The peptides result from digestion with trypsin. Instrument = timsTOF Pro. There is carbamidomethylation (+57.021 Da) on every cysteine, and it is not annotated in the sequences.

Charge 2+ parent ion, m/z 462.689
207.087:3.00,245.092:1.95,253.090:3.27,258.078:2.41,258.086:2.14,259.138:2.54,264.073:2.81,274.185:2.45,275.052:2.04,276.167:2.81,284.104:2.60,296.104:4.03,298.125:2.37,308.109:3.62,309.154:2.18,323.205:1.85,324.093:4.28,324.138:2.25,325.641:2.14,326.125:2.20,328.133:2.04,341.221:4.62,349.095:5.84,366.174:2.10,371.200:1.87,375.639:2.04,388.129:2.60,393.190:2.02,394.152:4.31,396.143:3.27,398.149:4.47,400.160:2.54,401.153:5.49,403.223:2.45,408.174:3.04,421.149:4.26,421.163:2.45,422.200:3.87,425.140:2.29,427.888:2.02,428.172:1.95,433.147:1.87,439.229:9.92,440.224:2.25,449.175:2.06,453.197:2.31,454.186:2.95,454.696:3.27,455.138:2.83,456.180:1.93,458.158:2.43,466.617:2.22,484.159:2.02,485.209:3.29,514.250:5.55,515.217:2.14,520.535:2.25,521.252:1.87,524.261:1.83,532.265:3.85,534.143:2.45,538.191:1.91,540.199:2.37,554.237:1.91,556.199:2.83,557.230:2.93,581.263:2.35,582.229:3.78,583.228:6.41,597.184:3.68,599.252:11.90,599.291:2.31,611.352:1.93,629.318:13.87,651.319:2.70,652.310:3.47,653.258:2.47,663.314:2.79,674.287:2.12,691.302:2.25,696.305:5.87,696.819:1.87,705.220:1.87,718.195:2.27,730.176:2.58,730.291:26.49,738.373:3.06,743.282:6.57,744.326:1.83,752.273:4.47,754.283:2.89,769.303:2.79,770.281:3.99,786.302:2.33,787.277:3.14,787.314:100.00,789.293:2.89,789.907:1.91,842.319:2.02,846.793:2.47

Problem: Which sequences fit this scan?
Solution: HGMCYTR [firm, 99%]

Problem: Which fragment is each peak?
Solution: 259.138 = y2-NH3; 276.167 = y2; 298.125 = a3; 308.109 = b3-H2O; 326.125 = b3; 349.095 = int. GMC; 375.639 = b6^2; 422.200 = y3-NH3; 439.229 = y3; 454.186 = p-NH3^2; 455.138 = int. MCY; 582.229 = y4-NH3; 599.252 = y4; 730.291 = y5; 769.303 = y6-H2O; 770.281 = y6-NH3; 787.314 = y6